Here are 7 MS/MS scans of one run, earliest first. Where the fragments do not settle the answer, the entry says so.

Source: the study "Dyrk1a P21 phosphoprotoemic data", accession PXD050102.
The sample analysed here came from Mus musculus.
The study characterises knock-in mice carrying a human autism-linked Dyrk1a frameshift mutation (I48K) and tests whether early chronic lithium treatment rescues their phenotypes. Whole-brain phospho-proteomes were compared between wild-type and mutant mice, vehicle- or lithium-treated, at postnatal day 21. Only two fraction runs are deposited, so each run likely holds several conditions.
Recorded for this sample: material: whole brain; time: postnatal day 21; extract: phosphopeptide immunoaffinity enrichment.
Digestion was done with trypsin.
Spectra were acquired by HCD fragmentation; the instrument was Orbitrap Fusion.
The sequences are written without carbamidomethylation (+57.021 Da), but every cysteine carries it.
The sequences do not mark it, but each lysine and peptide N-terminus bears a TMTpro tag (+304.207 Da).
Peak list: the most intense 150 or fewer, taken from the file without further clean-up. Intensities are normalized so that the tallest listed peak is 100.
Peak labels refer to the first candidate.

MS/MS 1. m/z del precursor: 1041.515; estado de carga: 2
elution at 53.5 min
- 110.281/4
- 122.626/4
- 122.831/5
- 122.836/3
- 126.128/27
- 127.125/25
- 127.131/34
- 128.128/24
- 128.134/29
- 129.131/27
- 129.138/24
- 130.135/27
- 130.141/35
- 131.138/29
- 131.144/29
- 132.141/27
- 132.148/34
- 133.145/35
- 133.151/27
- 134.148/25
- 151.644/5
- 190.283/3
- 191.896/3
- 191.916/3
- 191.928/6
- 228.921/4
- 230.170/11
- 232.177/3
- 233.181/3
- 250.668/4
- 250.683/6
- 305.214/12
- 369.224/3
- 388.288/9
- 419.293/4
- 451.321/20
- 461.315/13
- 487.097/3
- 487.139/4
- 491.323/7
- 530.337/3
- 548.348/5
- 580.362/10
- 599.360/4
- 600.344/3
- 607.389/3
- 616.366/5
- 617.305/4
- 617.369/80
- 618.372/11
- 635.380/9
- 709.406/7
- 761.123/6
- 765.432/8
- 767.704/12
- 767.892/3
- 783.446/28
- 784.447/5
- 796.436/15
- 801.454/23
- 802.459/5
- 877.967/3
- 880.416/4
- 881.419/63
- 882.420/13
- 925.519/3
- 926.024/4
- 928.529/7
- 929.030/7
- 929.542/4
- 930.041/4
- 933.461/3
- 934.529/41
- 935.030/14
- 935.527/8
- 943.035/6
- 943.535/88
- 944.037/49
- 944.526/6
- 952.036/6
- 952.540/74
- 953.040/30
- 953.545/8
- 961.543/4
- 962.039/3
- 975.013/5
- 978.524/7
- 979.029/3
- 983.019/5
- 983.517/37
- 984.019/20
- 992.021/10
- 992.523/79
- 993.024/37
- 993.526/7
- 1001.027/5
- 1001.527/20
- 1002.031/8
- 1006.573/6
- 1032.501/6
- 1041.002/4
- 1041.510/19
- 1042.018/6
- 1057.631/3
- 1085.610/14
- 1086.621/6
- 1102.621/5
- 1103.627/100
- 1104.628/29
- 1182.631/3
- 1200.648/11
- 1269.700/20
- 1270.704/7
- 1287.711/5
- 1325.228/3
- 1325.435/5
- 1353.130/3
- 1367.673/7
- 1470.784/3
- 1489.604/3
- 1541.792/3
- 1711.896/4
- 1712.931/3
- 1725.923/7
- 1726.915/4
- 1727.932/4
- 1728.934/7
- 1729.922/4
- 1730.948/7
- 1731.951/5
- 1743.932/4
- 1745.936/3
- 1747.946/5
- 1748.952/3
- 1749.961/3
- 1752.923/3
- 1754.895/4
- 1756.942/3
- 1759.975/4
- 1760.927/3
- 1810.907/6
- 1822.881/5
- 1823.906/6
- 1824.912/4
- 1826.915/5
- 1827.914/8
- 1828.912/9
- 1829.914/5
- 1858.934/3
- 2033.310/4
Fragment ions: tag reporter 126.128, tag reporter 127.125, tag reporter 127.131, tag reporter 128.128, tag reporter 128.134, tag reporter 129.131, tag reporter 129.138, tag reporter 130.135, tag reporter 130.141, tag reporter 131.138, tag reporter 131.144, tag reporter 132.141, tag reporter 132.148, tag reporter 133.145, tag reporter 133.151, tag reporter 134.148, cleaved tag 305.214, y1 451.321, b1 461.315, b2-H2O 530.337, b2 548.348, y2 580.362, b3-H3PO4 617.369, b3-H3PO4+i 618.372, y3 709.406, y4 796.436, b5-H3PO4 881.419, b5-H3PO4+i 882.420, precursor-H3PO4^2 992.523, precursor-H3PO4^2+i 993.024, precursor-H3PO4^2+2i 993.526, y6 1006.573, precursor-H2O^2 1032.501, precursor^2 1041.510, precursor^2+i 1042.018, y7-H2O 1085.610, y7-H2O+i 1086.621, y7 1103.627, y7+i 1104.628, y9-H3PO4 1269.700, y9-H3PO4+i 1270.704, y9 1367.673
Sequence: RSS(ph)PS(ph)PPLSEEK
Certainty: almost certain
Alternatives: none in contention
Mods: phosphorylation on S3 and phosphorylation on S5
Chemical formula: C71[13C]14H144N18[15N]4O33P2
Bond coverage: 9 of 11
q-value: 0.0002
Protein: Sorting nexin-11 (Snx11, Q91WL6)
Species: Mus musculus

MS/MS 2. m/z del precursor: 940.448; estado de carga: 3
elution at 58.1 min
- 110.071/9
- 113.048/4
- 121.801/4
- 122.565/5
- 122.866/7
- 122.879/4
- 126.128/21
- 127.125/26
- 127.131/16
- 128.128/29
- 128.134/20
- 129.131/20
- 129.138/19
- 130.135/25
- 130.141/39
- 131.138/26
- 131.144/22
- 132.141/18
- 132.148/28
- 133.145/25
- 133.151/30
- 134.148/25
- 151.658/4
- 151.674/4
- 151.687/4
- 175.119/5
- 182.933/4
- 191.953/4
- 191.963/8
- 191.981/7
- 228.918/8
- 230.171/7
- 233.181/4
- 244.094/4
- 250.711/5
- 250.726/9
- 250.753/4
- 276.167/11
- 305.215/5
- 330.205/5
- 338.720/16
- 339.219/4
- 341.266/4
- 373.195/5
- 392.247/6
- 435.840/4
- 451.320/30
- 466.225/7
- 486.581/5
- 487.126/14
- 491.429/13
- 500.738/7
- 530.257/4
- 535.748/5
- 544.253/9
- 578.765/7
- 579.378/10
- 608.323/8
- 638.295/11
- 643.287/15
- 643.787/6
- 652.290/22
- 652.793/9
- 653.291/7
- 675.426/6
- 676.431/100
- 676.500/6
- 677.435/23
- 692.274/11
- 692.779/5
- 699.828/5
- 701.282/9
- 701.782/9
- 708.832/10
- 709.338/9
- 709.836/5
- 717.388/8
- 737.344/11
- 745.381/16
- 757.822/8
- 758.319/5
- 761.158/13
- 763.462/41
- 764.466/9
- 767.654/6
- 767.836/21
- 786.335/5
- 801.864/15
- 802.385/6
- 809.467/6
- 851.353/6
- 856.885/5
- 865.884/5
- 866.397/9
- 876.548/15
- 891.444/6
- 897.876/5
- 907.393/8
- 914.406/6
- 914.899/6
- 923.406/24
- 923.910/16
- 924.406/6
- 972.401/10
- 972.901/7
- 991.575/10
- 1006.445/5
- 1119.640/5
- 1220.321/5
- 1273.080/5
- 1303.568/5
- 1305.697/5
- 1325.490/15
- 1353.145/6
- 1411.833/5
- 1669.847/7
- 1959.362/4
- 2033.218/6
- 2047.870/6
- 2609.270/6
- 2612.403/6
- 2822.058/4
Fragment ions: immonium H 110.071, tag reporter 126.128, tag reporter 127.125, tag reporter 127.131, tag reporter 128.128, tag reporter 128.134, tag reporter 129.131, tag reporter 129.138, tag reporter 130.135, tag reporter 130.141, tag reporter 131.138, tag reporter 131.144, tag reporter 132.141, tag reporter 132.148, tag reporter 133.145, tag reporter 133.151, tag reporter 134.148, QD internal 244.094, cleaved tag 305.215, y3-NH3^2 330.205, y3^2 338.720, y3^2+i 339.219, b4^2 373.195, b1 392.247, y1 451.320, b6^2 466.225, b7-H3PO4^2 500.738, b8-H3PO4^2 544.253, y2 579.378, b3 608.323, b10-H3PO4^2 652.290, b10-H3PO4^2+i 652.793, b10-H3PO4^2+2i 653.291, y3 676.431, y3+i 677.435, b10-H2O^2 692.274, b10-H2O^2+i 692.779, b10^2 701.282, b10^2+i 701.782, b11-H3PO4^2 708.832, b11-H3PO4^2+i 709.338, b11-H3PO4^2+2i 709.836, a4 717.388, b12-H3PO4^2 737.344, b4 745.381, b11^2 757.822, b11^2+i 758.319, y4 763.462, y4+i 764.466, b12^2 786.335, b13-H3PO4^2 801.864, b14-H3PO4^2 865.884, y5 876.548, b15-H3PO4^2 923.406, b15-H3PO4^2+i 923.910, b15-H3PO4^2+2i 924.406, b15^2 972.401, b15^2+i 972.901, y6 991.575, y7 1119.640, b10-H3PO4 1303.568, y9 1305.697
Sequence: SESHGES(ph)SSELGEQDLSPQK
Certainty: highly likely
Alternatives: SESHGESS(ph)SELGEQDLSPQK - less likely
Localization is not certain.
Mods: phosphorylation on S7
Chemical formula: C101[13C]14H186N27[15N]4O48P
Bond coverage: 14 of 19
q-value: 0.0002
Protein: NAC-alpha domain-containing protein 1 (Nacad, Q5SWP3)
Species: Mus musculus

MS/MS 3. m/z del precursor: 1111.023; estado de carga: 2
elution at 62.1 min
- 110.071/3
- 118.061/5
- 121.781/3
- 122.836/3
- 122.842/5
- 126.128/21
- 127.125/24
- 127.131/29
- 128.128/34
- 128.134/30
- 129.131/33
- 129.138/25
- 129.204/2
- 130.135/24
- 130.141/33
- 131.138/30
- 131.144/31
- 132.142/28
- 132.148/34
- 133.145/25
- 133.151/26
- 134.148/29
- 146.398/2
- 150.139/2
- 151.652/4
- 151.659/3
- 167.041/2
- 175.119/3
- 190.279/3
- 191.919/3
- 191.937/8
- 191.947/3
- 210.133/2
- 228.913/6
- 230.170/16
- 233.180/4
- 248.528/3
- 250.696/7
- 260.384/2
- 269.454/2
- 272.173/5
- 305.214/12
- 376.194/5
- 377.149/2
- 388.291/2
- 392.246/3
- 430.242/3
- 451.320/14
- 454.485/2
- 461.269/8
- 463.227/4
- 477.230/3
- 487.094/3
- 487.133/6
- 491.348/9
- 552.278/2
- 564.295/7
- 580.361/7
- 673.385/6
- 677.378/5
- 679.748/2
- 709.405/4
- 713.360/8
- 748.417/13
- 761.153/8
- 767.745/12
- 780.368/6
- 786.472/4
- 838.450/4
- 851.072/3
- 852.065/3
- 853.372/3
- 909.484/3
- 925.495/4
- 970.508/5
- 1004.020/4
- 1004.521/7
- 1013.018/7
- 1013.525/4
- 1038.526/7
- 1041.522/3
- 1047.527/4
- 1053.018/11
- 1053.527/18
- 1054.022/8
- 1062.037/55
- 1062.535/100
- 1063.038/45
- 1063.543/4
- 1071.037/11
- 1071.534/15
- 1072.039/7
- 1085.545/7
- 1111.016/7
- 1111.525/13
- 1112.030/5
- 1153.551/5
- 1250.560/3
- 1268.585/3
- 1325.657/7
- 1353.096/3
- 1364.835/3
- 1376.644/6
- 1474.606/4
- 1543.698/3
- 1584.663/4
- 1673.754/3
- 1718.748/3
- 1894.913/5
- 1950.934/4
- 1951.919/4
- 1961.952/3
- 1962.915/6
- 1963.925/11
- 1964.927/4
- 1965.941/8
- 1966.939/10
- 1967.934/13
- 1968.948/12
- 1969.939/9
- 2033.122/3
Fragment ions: tag reporter 126.128, tag reporter 127.125, tag reporter 127.131, tag reporter 128.128, tag reporter 128.134, tag reporter 129.131, tag reporter 129.138, tag reporter 130.135, tag reporter 130.141, tag reporter 131.138, tag reporter 131.144, tag reporter 132.142, tag reporter 132.148, tag reporter 133.145, tag reporter 133.151, tag reporter 134.148, y1 175.119, y2 272.173, cleaved tag 305.214, b1 392.246, y4 430.242, b3 564.295, b4 677.378, b5 748.417, precursor-H3PO4^2 1062.037, precursor-H3PO4^2+i 1062.535, precursor-H3PO4^2+2i 1063.038, precursor-H3PO4^2+3i 1063.543
Sequence: SGDLAPPES(ph)PSSPGQASPR
Certainty: about even
Alternatives: SGDLAPPESPSS(ph)PGQASPR - less likely; SGDLAPPESPS(ph)SPGQASPR - less likely
Localization is not certain.
Protein: Spermatogenesis-associated protein 2-like protein (Spata2l, Q8BNN1)
Species: Mus musculus

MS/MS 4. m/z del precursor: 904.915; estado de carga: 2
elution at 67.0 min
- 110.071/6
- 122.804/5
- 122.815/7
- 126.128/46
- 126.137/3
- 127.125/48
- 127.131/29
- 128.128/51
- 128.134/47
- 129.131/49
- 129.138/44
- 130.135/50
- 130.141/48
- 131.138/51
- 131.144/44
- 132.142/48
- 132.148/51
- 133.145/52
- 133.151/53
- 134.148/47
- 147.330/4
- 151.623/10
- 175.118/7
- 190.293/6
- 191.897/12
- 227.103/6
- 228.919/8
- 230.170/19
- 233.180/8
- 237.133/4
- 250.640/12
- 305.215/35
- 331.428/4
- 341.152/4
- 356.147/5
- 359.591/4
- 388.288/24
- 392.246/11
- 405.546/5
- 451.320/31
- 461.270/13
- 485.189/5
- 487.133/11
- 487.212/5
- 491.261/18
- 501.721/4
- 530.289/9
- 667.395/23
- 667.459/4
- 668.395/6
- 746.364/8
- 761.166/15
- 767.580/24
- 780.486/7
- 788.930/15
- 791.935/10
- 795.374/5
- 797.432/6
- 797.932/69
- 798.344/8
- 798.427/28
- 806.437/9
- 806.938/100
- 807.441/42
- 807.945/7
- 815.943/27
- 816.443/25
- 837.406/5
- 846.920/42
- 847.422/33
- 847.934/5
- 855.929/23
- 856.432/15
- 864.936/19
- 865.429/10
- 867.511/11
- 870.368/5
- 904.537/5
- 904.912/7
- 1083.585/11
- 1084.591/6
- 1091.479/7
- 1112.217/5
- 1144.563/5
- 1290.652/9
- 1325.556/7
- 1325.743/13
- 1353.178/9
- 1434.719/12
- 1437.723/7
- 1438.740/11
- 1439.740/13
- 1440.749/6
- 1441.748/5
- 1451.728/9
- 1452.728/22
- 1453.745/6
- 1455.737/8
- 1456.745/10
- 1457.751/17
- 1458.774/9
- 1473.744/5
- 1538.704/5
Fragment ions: tag reporter 126.128, tag reporter 126.137, tag reporter 127.125, tag reporter 127.131, tag reporter 128.128, tag reporter 128.134, tag reporter 129.131, tag reporter 129.138, tag reporter 130.135, tag reporter 130.141, tag reporter 131.138, tag reporter 131.144, tag reporter 132.142, tag reporter 132.148, tag reporter 133.145, tag reporter 133.151, tag reporter 134.148, cleaved tag 305.215, b1 392.246, y1 451.320, b2-H3PO4 461.270, y3 667.395, y3+i 668.395, y4 780.486, precursor-H3PO4^2 855.929, precursor-H3PO4^2+i 856.432, y5 867.511, precursor^2 904.912, y7 1083.585, y7+i 1084.591
Sequence: SS(ph)S(ph)SESLSEK
Certainty: more likely than not
Alternatives: SS(ph)SS(ph)ESLSEK - less likely
Localization is not certain.
Protein: Ras-specific guanine nucleotide-releasing factor RalGPS2 (Ralgps2, Q9ERD6)
Species: Mus musculus

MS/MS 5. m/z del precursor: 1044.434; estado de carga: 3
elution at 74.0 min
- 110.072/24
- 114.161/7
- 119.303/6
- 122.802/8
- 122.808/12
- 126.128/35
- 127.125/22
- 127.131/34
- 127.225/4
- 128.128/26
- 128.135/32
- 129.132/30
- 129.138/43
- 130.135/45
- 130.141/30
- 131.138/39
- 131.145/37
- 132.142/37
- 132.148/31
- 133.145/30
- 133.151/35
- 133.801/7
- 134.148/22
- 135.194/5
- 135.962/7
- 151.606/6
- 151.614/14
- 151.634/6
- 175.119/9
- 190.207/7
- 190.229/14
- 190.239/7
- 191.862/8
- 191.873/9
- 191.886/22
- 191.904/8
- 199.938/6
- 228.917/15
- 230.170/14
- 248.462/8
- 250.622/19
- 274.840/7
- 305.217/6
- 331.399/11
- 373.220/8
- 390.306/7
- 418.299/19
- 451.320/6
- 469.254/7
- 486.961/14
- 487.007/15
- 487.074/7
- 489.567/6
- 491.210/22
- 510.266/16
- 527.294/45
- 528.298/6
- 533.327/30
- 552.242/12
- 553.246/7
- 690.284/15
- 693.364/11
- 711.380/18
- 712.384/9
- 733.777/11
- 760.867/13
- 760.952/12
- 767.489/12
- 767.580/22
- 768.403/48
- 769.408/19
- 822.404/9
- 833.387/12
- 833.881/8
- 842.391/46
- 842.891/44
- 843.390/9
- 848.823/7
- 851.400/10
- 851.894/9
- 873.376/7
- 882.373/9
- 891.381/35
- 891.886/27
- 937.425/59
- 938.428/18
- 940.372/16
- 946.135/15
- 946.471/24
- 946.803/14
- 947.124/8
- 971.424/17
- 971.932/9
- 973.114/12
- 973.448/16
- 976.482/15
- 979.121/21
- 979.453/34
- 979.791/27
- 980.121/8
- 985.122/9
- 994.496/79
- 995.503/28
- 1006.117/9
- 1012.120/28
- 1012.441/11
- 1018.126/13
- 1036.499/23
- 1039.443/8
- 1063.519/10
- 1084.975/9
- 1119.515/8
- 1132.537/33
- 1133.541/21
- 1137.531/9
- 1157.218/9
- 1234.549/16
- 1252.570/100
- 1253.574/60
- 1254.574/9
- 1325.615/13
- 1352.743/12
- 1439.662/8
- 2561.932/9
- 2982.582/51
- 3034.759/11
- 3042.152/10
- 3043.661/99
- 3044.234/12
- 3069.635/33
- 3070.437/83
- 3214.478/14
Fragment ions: immonium H 110.072, tag reporter 126.128, tag reporter 127.125, tag reporter 127.131, tag reporter 128.128, tag reporter 128.135, tag reporter 129.132, tag reporter 129.138, tag reporter 130.135, tag reporter 130.141, tag reporter 131.138, tag reporter 131.145, tag reporter 132.142, tag reporter 132.148, tag reporter 133.145, tag reporter 133.151, tag reporter 134.148, y1 175.119, cleaved tag 305.217, y3 373.220, a1 390.306, b1 418.299, y5-NH3 510.266, y5 527.294, y5+i 528.298, b2 533.327, PSTEH internal 552.242, PSTEH internal+i 553.246, b3 693.364, y7 711.380, y7+i 712.384, y8 768.403, y8+i 769.408, b4 822.404, y17-H3PO4^2 891.381, y17-H3PO4^2+i 891.886, b5 937.425, b5+i 938.428, y17^2 940.372, y10-H2O 976.482, y10 994.496, y10+i 995.503, b6 1036.499, y11-H3PO4 1063.519, b7 1137.531, b8-H2O 1234.549, b8 1252.570, b8+i 1253.574, b8+2i 1254.574
Sequence: LDCEDVTDPSTEHS(ph)S(ph)PEGPSPGPTR
Certainty: more likely than not
Alternatives: LDCEDVTDPST(ph)EHSS(ph)PEGPSPGPTR - less likely; LDCEDVTDPS(ph)TEHSS(ph)PEGPSPGPTR - less likely
Localization is not certain.
Protein: Transmembrane protein 200C (Tmem200c, J3QK46)
Species: Mus musculus

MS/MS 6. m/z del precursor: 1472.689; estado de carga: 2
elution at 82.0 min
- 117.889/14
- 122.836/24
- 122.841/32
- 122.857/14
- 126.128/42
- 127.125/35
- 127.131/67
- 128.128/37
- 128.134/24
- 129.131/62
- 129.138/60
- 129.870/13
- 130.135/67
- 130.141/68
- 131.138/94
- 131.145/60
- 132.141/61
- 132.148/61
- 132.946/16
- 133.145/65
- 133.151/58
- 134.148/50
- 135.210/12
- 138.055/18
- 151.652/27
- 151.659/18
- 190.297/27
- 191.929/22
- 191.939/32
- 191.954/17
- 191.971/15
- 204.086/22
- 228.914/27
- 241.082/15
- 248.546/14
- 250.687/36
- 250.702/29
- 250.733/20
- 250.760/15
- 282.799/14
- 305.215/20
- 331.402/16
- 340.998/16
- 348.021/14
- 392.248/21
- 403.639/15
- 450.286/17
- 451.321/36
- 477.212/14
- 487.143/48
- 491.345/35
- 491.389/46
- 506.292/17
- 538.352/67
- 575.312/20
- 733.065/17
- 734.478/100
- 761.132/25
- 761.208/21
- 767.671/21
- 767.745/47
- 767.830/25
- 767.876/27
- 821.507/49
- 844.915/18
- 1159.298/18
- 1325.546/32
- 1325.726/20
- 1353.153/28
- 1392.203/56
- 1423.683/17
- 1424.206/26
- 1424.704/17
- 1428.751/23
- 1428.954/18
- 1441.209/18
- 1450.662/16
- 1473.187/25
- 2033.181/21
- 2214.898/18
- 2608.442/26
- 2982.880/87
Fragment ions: tag reporter 126.128, tag reporter 127.125, tag reporter 127.131, tag reporter 128.128, tag reporter 128.134, tag reporter 129.131, tag reporter 129.138, tag reporter 130.135, tag reporter 130.141, tag reporter 131.138, tag reporter 131.145, tag reporter 132.141, tag reporter 132.148, tag reporter 133.145, tag reporter 133.151, tag reporter 134.148, cleaved tag 305.215, b1 392.248, y1 451.321, b2 506.292, y2 538.352, b3-H3PO4 575.312, y4 734.478, y5 821.507, precursor-H3PO4^2 1423.683
Sequence: SNS(ph)LDDSTEDVQSM(ox)DVSPVSK
Certainty: more likely than not
Alternatives: SNSLDDS(ph)TEDVQSM(ox)DVSPVSK - less likely
Localization is not certain.
Protein: MAP7 domain-containing protein 2 (Map7d2, A2AG50)
Species: Mus musculus

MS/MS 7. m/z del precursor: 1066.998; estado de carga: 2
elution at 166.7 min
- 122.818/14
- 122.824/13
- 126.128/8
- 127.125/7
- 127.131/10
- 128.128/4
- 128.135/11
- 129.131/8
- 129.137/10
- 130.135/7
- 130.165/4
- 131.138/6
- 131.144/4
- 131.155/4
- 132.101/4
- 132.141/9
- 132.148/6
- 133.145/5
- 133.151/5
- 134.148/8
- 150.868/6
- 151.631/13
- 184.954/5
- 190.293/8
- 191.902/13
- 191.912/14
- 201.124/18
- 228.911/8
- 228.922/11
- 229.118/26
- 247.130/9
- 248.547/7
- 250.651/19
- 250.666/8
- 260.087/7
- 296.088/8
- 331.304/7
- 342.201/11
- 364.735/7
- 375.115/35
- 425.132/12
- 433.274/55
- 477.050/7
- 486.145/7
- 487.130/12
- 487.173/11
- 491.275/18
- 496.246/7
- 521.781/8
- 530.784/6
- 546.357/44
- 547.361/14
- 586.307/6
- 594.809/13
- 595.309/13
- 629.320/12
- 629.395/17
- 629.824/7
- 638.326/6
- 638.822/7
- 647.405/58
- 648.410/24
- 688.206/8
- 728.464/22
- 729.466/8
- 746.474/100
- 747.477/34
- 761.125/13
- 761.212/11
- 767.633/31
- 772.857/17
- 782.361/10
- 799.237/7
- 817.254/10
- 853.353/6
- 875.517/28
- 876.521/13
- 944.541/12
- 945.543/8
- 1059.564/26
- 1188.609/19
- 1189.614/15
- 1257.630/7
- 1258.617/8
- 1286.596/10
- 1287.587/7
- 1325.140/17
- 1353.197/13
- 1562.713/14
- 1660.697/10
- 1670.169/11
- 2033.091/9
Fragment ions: tag reporter 126.128, tag reporter 127.125, tag reporter 127.131, tag reporter 128.128, tag reporter 128.135, tag reporter 129.131, tag reporter 129.137, tag reporter 130.135, tag reporter 131.138, tag reporter 131.144, tag reporter 132.141, tag reporter 132.148, tag reporter 133.145, tag reporter 133.151, tag reporter 134.148, TV internal 201.124, y2-H2O 229.118, y2 247.130, SGD internal 260.087, y3-H2O 342.201, SGDD internal 375.115, b1 433.274, b2 546.357, b2+i 547.361, b3-H2O 629.395, b3 647.405, b3+i 648.410, b4-H2O 728.464, b4-H2O+i 729.466, b4 746.474, b4+i 747.477, b5 875.517, b5+i 876.521, b6-H3PO4 944.541, b6-H3PO4+i 945.543, b7-H3PO4 1059.564, b8-H3PO4 1188.609, b8-H3PO4+i 1189.614, b8 1286.596, b12-H3PO4 1562.713, b12 1660.697
Sequence: QLTVES(ph)DESGDDLLDI
Certainty: almost certain
Alternatives: none in contention
Mods: phosphorylation on S6
Chemical formula: C80[13C]7H143N18[15N]2O39P
Bond coverage: 8 of 15
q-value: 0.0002
Protein: Sodium leak channel NALCN (Nalcn, Q8BXR5)
Species: Mus musculus